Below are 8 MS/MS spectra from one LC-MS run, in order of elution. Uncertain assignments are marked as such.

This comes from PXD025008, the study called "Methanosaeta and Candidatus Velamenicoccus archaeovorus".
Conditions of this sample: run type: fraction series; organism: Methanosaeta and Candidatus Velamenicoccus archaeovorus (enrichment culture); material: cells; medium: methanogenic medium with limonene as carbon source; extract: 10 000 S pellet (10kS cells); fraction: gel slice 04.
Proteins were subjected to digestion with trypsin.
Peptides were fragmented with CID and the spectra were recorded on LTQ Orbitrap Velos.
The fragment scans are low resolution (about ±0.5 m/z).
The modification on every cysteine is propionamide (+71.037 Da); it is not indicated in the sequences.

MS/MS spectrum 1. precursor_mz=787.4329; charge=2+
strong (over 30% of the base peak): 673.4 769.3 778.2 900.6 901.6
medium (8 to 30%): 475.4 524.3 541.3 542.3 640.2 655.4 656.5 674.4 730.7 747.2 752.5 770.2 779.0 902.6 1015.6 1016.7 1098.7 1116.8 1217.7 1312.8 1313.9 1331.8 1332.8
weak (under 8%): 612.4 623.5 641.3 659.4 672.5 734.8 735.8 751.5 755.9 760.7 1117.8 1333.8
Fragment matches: 475.4 y4+; 655.4 b6-H2O+; 656.5 b6-NH3+; 672.5 y6-NH3+; 673.4 b6+; 674.4 b6+ isotope; 730.7 y13++; 752.5 b7-H2O+; 778.2 p-H2O++; 900.6 y8+; 901.6 y8+ isotope; 1015.6 y9+; 1016.7 y9+ isotope; 1098.7 b10+; 1116.8 y10+; 1117.8 y10+ isotope; 1217.7 y11+; 1312.8 b12+; 1313.9 b12+ isotope; 1331.8 y12+; 1332.8 y12+ isotope
Top candidate: LKNTTDPNTLTINK picked at isotope +1
Estimated probability: 99%

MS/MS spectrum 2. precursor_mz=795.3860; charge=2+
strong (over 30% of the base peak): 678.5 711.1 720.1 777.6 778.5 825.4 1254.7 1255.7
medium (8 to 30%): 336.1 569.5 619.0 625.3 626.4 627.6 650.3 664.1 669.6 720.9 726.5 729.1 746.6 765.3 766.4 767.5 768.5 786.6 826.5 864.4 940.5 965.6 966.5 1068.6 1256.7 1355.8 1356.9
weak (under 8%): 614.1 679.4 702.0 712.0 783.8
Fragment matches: 336.1 y3+; 625.3 b6+; 626.4 b6+ isotope; 650.3 y6+; 678.5 b13++; 720.1 b14-H2O++; 726.5 b7+; 729.1 b14++; 765.3 y7+; 766.4 y7+ isotope; 786.6 p-H2O++; 825.4 b8+; 826.5 b8+ isotope; 864.4 y8+; 940.5 b9+; 965.6 y9+; 966.5 y9+ isotope; 1068.6 b10+; 1254.7 b12+; 1255.7 b12+ isotope; 1355.8 b13+; 1356.9 b13+ isotope
Top candidate: KGQPDVTVDQSVTTD
Estimated probability: 99%

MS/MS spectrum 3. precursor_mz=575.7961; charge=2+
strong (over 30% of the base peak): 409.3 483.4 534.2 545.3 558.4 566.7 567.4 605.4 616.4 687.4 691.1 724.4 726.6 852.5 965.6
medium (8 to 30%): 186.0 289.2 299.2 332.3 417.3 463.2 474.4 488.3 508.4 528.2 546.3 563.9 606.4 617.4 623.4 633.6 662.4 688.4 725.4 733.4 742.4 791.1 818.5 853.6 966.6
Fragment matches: 289.2 y2+; 332.3 b3+; 417.3 y3+; 463.2 b4+; 483.4 y9++; 488.3 y4+; 534.2 b5+; 545.3 y5+; 546.3 y5+ isotope; 566.7 p-H2O++; 605.4 b6+; 606.4 b6+ isotope; 616.4 y6+; 617.4 y6+ isotope; 662.4 b7+; 687.4 y7+; 688.4 y7+ isotope; 733.4 b8+; 818.5 y8+; 965.6 y9+; 966.6 y9+ isotope
Top candidate: ALFMAAGAQNR picked at isotope +1
Estimated probability: 99%

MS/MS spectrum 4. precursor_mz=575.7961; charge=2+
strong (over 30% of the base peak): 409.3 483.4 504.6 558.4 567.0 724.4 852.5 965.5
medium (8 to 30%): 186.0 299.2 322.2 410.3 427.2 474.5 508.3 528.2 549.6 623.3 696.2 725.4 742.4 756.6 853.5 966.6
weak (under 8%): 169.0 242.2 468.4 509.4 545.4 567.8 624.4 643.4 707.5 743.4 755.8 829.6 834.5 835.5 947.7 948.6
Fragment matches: 169.0 b2-NH3+; 186.0 b2+; 299.2 b3+; 322.2 y2+; 409.3 y3+; 427.2 b4+; 474.5 y8-H2O++; 483.4 y8++; 508.3 y4+; 509.4 y4+ isotope; 528.2 b5+; 567.0 p-H2O++; 623.3 y5+; 624.4 y5+ isotope; 643.4 b6+; 707.5 y6-NH3+; 724.4 y6+; 725.4 y6+ isotope; 742.4 b7+; 743.4 b7+ isotope; 829.6 b8+; 834.5 y7-H2O+; 852.5 y7+; 853.5 y7+ isotope; 947.7 y8-H2O+; 965.5 y8+; 966.6 y8+ isotope
Top candidate: GQLQTN[+0.9840]VSFR
Estimated probability: 99%

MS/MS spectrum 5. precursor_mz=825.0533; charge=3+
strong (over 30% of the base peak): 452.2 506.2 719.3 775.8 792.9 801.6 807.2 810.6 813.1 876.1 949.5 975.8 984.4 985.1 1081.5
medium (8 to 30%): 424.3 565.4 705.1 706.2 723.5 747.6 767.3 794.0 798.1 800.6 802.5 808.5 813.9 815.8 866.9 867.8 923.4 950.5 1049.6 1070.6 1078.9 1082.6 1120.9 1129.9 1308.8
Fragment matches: 424.3 y7++; 506.2 y4+; 719.3 y6+; 723.5 b7+; 747.6 b15-H2O++; 775.8 y14++; 866.9 y16-H2O++; 876.1 y16++; 923.4 b9+; 949.5 y17++; 984.4 b19++; 1049.6 y9+; 1078.9 y20++; 1129.9 y21++
Top candidate: NTTTSAFLSNTTANSN[+0.9840]QNVETTR
Estimated probability: 60%
Not ruled out: NTTTSAFLSNTTAN[+0.9840]SNQNVETTR - 10%
The peaks do not settle the modification site.

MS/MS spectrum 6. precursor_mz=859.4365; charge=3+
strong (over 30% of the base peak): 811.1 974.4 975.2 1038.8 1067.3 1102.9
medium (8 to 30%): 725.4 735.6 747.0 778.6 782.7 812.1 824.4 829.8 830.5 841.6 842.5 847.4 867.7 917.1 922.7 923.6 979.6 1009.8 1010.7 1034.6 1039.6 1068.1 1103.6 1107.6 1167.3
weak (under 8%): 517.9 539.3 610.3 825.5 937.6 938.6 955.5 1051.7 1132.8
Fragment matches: 517.9 y10++; 539.3 b6-H2O+; 610.3 b7-H2O+; 725.4 b8-H2O+; 735.6 y23+++; 747.0 y14++; 778.6 y24+++; 782.7 y15++; 811.1 y16++; 824.4 b9-H2O+; 825.5 b9-H2O+ isotope; 867.7 y17++; 917.1 y18++; 937.6 b10-H2O+; 955.5 b10+; 974.4 y19++; 1034.6 y10+; 1038.8 y21++; 1067.3 y22++; 1102.9 y23++; 1167.3 y24++
Top candidate: ELEAGGADVIGANCGLGPAHILEAAR picked at isotope +1
Estimated probability: 90%

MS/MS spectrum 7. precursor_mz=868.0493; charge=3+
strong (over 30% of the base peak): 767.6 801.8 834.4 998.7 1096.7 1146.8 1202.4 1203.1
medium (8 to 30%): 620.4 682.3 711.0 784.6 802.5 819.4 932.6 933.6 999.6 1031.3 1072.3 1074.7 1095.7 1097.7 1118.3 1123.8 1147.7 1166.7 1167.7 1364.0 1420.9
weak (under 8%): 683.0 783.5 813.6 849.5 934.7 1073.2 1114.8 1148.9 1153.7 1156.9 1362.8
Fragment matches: 801.8 y20+++; 834.4 y21+++ or b15-H2O++; 998.7 y17++; 1031.3 y8+; 1072.3 y18++; 1153.7 y19++; 1156.9 b20++; 1202.4 y20++
Top candidate: TPPYFPYLSGFTAQDDQHMDDR picked at isotope +1
Estimated probability: 85%

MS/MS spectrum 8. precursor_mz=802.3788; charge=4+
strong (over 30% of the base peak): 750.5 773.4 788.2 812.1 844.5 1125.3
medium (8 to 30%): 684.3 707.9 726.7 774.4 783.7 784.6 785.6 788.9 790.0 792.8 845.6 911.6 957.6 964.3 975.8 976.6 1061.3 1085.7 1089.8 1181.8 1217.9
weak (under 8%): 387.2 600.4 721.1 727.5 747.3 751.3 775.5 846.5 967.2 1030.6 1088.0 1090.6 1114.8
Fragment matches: 773.4 y7+; 774.4 y7+ isotope; 783.7 y22+++; 844.5 y8+; 845.6 y8+ isotope; 911.6 b16++ or b9-H2O+; 957.6 y9+; 964.3 y27+++; 975.8 b17++; 1061.3 b19++; 1085.7 y11+; 1089.8 b20++; 1125.3 b21++; 1181.8 b22++
Top candidate: AMLVAEDQAM[+15.9949]DKEELMEVAGALAPAEEEAK picked at isotope +1
Estimated probability: 50%
Not ruled out: AM[+15.9949]LVAEDQAMDKEELMEVAGALAPAEEEAK picked at isotope +1 - 30%; AMLVAEDQAMDKEELM[+15.9949]EVAGALAPAEEEAK picked at isotope +1 - 10%
The peaks do not settle the modification site.